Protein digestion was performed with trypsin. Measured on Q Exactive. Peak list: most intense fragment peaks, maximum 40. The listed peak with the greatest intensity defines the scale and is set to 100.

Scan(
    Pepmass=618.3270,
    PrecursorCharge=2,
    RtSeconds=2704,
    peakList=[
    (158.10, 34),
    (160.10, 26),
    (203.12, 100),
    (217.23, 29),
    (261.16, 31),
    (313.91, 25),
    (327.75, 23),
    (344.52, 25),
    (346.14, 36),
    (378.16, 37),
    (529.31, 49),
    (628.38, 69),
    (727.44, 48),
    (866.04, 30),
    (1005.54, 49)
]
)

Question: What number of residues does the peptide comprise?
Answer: A total of 11 residues.

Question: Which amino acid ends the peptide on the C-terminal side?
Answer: R, that is, arginine.

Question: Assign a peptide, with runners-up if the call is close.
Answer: MVDYVVPTGVR
Estimated confidence: near certain

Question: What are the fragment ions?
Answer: 529.31: y5; 628.38: y6; 727.44: y7; 1005.54: y9; 346.14: b3; 203.12: a2

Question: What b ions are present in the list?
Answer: b3.